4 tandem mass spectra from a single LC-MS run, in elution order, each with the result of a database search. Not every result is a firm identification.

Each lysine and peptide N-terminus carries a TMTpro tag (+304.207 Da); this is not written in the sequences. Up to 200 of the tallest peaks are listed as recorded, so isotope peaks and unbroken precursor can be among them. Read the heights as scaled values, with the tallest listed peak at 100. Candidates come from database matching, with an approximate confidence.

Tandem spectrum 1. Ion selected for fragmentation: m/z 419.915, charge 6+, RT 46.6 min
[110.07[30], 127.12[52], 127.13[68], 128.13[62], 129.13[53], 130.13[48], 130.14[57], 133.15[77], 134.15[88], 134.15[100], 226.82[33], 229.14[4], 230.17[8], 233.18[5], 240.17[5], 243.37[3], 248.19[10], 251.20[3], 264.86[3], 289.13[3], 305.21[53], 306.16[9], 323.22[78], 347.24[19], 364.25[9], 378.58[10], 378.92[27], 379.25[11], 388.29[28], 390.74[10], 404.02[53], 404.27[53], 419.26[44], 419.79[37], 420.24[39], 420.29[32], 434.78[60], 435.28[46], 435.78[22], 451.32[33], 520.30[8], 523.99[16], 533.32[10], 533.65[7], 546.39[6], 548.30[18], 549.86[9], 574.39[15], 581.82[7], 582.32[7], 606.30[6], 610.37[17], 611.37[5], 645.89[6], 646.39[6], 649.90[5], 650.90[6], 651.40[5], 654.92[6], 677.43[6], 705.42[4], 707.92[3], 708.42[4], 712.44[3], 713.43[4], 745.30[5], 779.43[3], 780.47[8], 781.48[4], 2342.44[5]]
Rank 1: unassigned
Precursor neutral mass: 2513.446 Da

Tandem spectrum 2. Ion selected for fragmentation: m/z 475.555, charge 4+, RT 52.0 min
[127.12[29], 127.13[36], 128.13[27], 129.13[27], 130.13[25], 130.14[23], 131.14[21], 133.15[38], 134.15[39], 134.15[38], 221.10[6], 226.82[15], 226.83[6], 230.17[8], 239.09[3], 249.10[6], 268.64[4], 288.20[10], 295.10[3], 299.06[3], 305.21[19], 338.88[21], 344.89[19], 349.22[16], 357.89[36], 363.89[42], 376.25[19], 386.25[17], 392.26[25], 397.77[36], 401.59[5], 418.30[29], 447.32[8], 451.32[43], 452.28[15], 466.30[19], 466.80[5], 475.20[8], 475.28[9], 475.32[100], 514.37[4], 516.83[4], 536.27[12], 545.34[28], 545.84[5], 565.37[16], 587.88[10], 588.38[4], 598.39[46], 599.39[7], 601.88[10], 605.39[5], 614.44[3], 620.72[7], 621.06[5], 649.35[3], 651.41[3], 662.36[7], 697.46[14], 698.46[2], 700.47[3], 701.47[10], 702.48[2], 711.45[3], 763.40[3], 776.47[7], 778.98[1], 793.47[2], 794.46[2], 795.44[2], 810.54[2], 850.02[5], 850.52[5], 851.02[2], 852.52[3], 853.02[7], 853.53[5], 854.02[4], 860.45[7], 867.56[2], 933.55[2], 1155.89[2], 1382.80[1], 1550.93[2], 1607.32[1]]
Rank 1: GKHTGIVFK, 95%
Bond coverage: 7 of 8 | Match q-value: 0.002 | Precursor neutral mass: 1898.191 Da | Order not fixed by the main ion series: G1-K2
Assigned peaks:
reporter	127.12
reporter	127.13
reporter	128.13
reporter	129.13
reporter	130.13
reporter	130.14
reporter	131.14
reporter	133.15
reporter	134.15
reporter	134.15
tag ion	305.21
b4+++	344.89
b5+++	363.89
b2++	397.77
b6+++	401.59
y1	451.32
b3++	466.30
b3++ M+1	466.80
b4++	516.83
b5++	545.34
b5++ M+1	545.84
y2	598.39
y2 M+1	599.39
b6++	601.88
b7++	651.41
y3	697.46
y3 M+1	698.46
y4	810.54
y5	867.56
Likely also present: FLPNLHSHR, 3+, precursor 475.61. Ions: y4 536.27, b2 565.37, y5 649.35, y6 763.40, b4 776.47, y7 860.45

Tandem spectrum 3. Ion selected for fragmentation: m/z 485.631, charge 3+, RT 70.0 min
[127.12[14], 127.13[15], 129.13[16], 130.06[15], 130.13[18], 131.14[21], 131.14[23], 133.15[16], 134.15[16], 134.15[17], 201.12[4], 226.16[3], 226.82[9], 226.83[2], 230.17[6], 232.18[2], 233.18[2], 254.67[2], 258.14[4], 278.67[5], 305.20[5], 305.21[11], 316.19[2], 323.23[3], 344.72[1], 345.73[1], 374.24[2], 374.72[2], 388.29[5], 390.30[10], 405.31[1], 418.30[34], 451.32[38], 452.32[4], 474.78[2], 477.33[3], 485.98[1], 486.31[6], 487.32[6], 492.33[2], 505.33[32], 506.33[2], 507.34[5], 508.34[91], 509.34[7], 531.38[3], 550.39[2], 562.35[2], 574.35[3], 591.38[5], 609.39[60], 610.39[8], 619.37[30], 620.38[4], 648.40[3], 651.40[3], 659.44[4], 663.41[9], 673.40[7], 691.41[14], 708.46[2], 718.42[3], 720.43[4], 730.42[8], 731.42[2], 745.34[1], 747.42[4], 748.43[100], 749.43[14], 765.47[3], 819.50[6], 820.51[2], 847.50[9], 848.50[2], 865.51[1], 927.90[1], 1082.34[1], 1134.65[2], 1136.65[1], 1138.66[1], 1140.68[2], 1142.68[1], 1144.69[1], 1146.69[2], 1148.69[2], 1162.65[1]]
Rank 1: no peptide assigned
Precursor neutral mass: 1453.871 Da

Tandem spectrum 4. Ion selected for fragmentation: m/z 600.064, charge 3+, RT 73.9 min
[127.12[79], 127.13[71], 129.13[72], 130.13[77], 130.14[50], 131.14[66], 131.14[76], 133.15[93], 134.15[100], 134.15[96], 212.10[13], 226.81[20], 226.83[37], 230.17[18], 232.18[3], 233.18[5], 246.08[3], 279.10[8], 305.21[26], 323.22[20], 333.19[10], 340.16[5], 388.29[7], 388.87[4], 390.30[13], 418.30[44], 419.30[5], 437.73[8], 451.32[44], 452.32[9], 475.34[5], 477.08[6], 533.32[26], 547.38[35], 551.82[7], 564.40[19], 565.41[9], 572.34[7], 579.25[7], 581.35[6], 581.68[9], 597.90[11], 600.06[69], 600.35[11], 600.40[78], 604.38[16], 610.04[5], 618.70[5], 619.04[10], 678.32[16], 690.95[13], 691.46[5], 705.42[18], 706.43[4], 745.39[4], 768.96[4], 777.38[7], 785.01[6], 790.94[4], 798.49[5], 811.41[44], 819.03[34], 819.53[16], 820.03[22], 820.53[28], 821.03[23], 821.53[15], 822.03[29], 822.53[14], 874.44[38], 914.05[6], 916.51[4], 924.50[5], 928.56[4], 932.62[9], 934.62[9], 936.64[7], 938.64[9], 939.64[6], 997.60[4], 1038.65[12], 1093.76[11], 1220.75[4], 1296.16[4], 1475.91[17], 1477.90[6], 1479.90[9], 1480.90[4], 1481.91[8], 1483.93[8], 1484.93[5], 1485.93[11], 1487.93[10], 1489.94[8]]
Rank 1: LWTPLKK, 50%
Precursor neutral mass: 1797.170 Da
Assigned peaks:
reporter	127.12
reporter	127.13
reporter	129.13
reporter	130.13
reporter	130.14
reporter	131.14
reporter	131.14
reporter	133.15
reporter	134.15
reporter	134.15
tag ion	305.21
a1	390.30
b1	418.30
b1 M+1	419.30
y1	451.32
y1 M+1	452.32
y4++	547.38
y5++	597.90
p+++	600.06
p+++ M+1	600.40
b2	604.38
y6++	690.95
y6++ M+1	691.46
b3	705.42
b3 M+1	706.43
y4	1093.76

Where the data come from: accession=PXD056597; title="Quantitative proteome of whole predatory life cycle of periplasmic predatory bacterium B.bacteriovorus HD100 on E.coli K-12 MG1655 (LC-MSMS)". Taxon: Bdellovibrio bacteriovorus HD100. Conditions of this sample: strain: HD100 and K-12 MG1655; material: cell pellet; genotype: wild type; medium: Ca/HEPES buffer. The digesting enzyme was trypsin. Recorded on Orbitrap Fusion Lumos.